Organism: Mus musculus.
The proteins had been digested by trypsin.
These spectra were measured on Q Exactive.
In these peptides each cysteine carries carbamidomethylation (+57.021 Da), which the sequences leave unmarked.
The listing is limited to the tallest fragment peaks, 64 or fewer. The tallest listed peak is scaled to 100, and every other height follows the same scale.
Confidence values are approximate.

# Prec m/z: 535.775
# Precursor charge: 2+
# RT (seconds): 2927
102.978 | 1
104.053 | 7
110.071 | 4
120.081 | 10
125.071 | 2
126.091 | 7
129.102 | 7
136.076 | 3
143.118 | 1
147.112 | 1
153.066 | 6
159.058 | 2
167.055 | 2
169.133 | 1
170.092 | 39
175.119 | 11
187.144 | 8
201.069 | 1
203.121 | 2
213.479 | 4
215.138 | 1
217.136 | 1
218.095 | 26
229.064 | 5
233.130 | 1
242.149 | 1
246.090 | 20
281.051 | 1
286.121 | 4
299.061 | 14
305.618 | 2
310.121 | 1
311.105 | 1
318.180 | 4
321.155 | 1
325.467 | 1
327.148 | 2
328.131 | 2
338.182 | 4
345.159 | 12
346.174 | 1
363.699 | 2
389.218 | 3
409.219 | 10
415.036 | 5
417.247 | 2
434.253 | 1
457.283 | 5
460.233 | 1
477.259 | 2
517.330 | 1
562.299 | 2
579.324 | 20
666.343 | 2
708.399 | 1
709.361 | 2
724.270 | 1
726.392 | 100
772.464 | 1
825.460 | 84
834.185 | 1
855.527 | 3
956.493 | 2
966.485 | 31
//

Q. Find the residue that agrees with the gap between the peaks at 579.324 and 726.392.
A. The gap amounts to 147.068; the matching residue is phenylalanine (F) at residue mass 147.068.

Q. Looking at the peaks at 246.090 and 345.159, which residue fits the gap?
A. The gap comes to 99.069. The residue that fits is valine (V), residue mass 99.068.

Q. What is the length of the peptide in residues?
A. Residue count: 8.

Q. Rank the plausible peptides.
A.
1) NMVFK(ac)AYR, 99%

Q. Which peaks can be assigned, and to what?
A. [(175.119, "y1"), (338.182, "y2"), (409.219, "y3"), (579.324, "y4"), (726.392, "y5"), (363.699, "y5 2+"), (825.460, "y6"), (956.493, "y7"), (246.090, "b2"), (345.159, "b3"), (321.155, "y2-NH3"), (562.299, "y4-NH3"), (709.361, "y5-NH3"), (229.064, "b2-NH3"), (327.148, "b3-H2O"), (328.131, "b3-NH3"), (218.095, "a2"), (242.149, "int(K(ac)A)"), (318.180, "int(FK(ac))"), (389.218, "int(FK(ac)A)"), (417.247, "int(VFK(ac))"), (104.053, "imm M"), (120.081, "imm F"), (126.091, "imm K(ac)-NH3"), (136.076, "imm Y"), (143.118, "imm K(ac)")]

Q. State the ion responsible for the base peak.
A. At m/z 726.392: y5, corresponding to the last 5 residues (FKAYR), charge 1+.

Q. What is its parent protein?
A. NADH dehydrogenase [ubiquinone] 1 beta subcomplex subunit 6 (Ndufb6, Q3UIU2), residues 59 to 66.